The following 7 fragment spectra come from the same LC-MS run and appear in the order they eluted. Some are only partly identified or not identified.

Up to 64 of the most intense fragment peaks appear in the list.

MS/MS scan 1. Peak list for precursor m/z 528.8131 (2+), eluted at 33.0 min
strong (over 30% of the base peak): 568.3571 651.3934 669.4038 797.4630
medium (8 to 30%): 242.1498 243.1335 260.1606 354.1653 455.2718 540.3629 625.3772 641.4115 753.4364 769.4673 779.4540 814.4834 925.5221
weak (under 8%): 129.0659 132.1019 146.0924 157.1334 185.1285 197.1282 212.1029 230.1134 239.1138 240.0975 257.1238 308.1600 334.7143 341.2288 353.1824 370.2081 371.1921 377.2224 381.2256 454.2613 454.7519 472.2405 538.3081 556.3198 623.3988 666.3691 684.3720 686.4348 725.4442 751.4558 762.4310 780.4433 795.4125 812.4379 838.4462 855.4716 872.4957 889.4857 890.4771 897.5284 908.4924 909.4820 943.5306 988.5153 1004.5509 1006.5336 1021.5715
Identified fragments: 132.1019: y1; 157.1334: a2; 185.1285: b2; 212.1029: internal-TQ-H2O; 230.1134: internal-TQ; 242.1498: y2-H2O; 243.1335: y2-NH3; 257.1238: internal-QQ; 260.1606: y2; 341.2288: b3; 370.2081: y3-H2O; 371.1921: y3-NH3; 454.2613: b8-H2O^2+; 454.7519: b8-NH3^2+; 455.2718: b4; 472.2405: y4-NH3; 540.3629: a5; 568.3571: b5; 641.4115: a6; 651.3934: b6-H2O; 669.4038: b6; 769.4673: a7; 779.4540: b7-H2O; 780.4433: b7-NH3; 797.4630: b7; 855.4716: y7-NH3; 872.4957: y7; 897.5284: a8; 908.4924: b8-NH3; 925.5221: b8; 943.5306: y8
Best candidate: IARNLTQQL
Confidence in the match: 99%
Not ruled out: none in contention
Chemical formula: C45H81N15O14 | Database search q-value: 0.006 | Protein: Perilipin-2 (PLIN2, Q99541) | Location: 313-321

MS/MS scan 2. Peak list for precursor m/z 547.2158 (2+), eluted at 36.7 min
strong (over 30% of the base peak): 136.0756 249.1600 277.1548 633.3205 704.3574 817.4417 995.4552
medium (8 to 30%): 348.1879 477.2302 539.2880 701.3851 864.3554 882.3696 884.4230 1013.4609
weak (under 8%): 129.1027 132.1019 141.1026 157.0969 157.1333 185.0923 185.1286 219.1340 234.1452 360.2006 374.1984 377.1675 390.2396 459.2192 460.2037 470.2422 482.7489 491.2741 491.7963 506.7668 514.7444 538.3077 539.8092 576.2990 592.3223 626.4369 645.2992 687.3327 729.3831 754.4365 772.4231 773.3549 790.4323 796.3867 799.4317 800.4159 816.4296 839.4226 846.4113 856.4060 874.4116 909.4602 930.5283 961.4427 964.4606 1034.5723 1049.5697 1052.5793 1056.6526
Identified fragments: none made
Best candidate: unknown

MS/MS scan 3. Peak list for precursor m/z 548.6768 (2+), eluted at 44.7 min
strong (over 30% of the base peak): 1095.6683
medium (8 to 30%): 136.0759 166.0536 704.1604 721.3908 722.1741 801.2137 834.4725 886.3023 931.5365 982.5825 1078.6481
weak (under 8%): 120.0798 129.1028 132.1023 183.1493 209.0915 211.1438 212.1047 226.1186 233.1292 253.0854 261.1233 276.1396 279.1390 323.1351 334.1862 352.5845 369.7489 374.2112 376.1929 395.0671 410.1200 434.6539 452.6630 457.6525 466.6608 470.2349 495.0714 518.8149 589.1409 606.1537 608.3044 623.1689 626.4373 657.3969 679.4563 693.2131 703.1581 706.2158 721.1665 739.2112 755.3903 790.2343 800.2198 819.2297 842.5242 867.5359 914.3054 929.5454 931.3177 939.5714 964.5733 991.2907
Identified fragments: none made
Best candidate: no peptide assigned

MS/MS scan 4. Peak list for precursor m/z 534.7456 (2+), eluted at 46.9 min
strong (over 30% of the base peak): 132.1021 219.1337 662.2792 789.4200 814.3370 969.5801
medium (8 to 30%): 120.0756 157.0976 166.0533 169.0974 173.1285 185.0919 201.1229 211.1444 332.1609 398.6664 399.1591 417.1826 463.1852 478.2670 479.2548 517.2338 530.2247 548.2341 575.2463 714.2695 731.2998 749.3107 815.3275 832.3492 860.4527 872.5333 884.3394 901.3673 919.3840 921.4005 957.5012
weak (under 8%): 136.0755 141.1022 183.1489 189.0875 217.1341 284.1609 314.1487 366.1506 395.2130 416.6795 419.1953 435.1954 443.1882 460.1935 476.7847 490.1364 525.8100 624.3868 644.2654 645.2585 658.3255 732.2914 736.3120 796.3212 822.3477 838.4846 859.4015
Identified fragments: 132.1021: y1; 157.0976: a2; 185.0919: b2; 201.1229: y2-H2O; 219.1337: y2; 314.1487: b3-H2O; 332.1609: b3; 419.1953: b4; 530.2247: b5-H2O; 548.2341: b5; 575.2463: internal-PFSEN; 644.2654: b6-H2O; 645.2585: b6-NH3; 662.2792: b6; 731.2998: b7-H2O; 732.2914: b7-NH3; 749.3107: b7; 832.3492: b8-H2O; 919.3840: b9-H2O
Best candidate: SPFSENSTSL
Confidence in the match: 99%
Not ruled out: none in contention
Chemical formula: C45H69N11O19 | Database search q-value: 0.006 | Protein: Inositol 1,4,5-trisphosphate-gated calcium channel ITPR3 (ITPR3, Q14573) | Location: 1482-1491

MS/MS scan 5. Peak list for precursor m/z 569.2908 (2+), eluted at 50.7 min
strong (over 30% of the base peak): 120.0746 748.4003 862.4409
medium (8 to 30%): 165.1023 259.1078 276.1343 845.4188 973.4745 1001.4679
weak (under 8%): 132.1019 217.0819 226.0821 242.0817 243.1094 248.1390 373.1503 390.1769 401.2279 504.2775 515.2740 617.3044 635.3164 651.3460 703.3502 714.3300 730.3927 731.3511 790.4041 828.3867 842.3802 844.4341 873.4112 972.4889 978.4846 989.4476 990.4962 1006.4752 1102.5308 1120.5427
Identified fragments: 132.1019: y1; 217.0819: internal-SE; 243.1094: internal-QN; 248.1390: a2; 259.1078: b2-NH3; 276.1343: b2; 373.1503: b3-NH3; 390.1769: b3; 401.2279: internal-PFR; 504.2775: y4; 515.2740: internal-NPFR; 617.3044: internal-PFRSE; 651.3460: y5; 730.3927: y6-H2O; 748.4003: y6; 790.4041: b6; 844.4341: y7-H2O; 845.4188: y7-NH3; 862.4409: y7; 972.4889: y8-H2O; 973.4745: y8-NH3; 978.4846: a8; 989.4476: b8-NH3; 990.4962: y8; 1006.4752: b8
Best candidate: FQNPFRSEL
Confidence in the match: 99%
Not ruled out: none in contention
Chemical formula: C52H76N14O15 | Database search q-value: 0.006 | Protein: DNA repair protein XRCC1 (XRCC1, P18887) | Location: 330-338

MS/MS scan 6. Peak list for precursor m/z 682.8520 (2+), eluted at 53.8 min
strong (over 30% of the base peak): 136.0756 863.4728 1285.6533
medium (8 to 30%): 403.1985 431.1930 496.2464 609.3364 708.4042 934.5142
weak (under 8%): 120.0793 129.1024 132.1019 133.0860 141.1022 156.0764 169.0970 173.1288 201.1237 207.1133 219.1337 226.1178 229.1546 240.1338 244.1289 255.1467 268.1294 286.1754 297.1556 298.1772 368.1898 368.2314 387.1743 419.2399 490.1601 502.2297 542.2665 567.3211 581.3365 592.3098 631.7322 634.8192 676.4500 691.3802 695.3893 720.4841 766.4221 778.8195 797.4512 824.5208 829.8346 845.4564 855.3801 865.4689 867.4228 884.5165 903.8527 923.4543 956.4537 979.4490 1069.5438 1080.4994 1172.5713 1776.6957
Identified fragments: 136.0756: Y immonium; 156.0764: y1; 240.1338: a3; 255.1467: y2; 268.1294: b3; 297.1556: internal-PAQ; 368.2314: y3; 403.1985: a4; 431.1930: b4; 502.2297: b5; 567.3211: y5; 609.3364: internal-PAQAQI; 695.3893: y6; 766.4221: y7; 863.4728: y8; 934.5142: y9; 979.4490: b10-H2O
Best candidate: [Gln->pyro-Glu]-QGVYAPAQAQIVH
Confidence in the match: 99%
Not ruled out: none in contention
Chemical formula: C62H93N17O18 | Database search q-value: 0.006 | Protein: MAM domain-containing glycosylphosphatidylinositol anchor protein 1 (MDGA1, Q8NFP4) | Location: 19-31

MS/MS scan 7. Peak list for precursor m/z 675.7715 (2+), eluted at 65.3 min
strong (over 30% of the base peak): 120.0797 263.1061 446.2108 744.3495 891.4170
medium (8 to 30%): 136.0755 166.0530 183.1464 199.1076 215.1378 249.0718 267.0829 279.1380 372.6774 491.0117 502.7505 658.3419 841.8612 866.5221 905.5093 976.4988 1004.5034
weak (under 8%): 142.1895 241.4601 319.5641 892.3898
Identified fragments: none made
Best candidate: no reliable match

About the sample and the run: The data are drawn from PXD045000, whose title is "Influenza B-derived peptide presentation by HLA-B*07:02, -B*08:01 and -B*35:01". Species of origin: Homo sapiens. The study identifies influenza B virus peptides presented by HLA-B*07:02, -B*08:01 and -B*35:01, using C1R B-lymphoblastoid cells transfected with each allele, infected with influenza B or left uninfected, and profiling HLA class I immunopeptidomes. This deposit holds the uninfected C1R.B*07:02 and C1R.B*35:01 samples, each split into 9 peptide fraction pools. Recorded for this sample: strain: C1R.B*07:02; material: B-lymphoblastoid cells; genotype: transfected with HLA-B*07:02; treatment: uninfected; extract: HLA class I peptides immunopurified with W6/32 antibody; fraction: pool 4. No protease step here; the peptides were measured undigested. Measured on Q Exactive.